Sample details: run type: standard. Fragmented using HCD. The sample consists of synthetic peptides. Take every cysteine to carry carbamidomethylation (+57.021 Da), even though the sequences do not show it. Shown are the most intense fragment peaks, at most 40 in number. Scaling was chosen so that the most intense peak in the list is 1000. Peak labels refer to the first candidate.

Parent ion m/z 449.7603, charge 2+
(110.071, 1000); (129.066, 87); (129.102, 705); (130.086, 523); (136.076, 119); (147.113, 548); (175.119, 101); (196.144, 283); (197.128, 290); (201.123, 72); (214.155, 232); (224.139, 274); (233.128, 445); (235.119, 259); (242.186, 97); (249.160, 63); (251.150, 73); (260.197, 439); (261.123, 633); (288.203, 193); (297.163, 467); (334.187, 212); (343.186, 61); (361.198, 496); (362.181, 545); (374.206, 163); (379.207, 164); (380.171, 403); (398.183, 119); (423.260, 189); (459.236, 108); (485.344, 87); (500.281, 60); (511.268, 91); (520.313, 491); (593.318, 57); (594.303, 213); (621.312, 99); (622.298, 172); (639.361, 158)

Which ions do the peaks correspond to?
147.113 = y1 +K; 260.197 = y2 +L; 423.260 = y3 +Y; 520.313 = y4 +P; 379.207 = b3 +QLH; 129.102 = y1-H2O; 130.086 = y1-NH3; 242.186 = y2-H2O; 224.139 = b2-H2O; 361.198 = b3-H2O; 362.181 = b3-NH3; 459.236 = b4-NH3; 621.312 = b5-H2O; 622.298 = b5-NH3; 214.155 = a2; 233.128 = int. PY-CO; 235.119 = int. HP; 251.150 = int. LH; 261.123 = int. PY; 374.206 = int. PYL; 398.183 = int. HPY; 511.268 = int. LHPY; 110.071 = imm H; 136.076 = imm Y

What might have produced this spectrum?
{"QLHPYLK": "very high"}

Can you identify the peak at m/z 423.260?
The identity of the m/z 423.260 peak is y3: the last 3 residues (YLK), charge 1+.

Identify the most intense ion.
m/z 110.071 represents imm H, namely the immonium ion of histidine.

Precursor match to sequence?
The expected m/z is 449.7609, making the error -1.3 ppm.

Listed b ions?
b3.